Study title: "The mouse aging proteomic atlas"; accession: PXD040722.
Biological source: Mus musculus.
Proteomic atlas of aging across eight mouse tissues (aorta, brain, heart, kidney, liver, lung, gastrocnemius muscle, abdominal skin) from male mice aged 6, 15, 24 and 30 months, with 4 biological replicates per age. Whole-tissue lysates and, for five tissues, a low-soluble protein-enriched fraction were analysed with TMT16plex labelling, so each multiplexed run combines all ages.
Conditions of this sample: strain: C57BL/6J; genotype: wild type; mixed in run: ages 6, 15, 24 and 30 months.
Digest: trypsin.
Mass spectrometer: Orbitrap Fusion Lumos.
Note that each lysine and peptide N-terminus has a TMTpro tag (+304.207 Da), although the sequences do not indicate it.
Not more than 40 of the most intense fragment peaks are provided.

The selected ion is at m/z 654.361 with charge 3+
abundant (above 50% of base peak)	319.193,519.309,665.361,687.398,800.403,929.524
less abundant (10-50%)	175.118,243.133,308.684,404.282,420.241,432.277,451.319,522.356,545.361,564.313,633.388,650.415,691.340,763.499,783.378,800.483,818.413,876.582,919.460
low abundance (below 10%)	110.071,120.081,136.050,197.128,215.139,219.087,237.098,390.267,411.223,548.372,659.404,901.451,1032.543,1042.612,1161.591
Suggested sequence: DVPALEITH[Oxidation]TFLER (90%)
Modified residues: oxidation on H9
Elemental formula: C82[13C]7H142N20[15N]2O27
Calculated monoisotopic mass: 1960.0590 Da
Bonds covered: 10 of 13
Protein's organism: Mus musculus
Annotated peaks:
  110.071 imm(H)
  120.081 imm(F)
  175.118 y1
  197.128 int. VP
  215.139 int. IT
  243.133 int. LE
  411.223 int. PALE
  420.241 b1
  519.309 b2
  564.313 y4
  659.404 a4
  665.361 y5
  687.398 b4
  800.403 y6-H2O
  800.483 b5
  818.413 y6
  901.451 y7-H2O
  919.460 y7
  929.524 b6
  1032.543 y8
  1042.612 b7
  1161.591 y9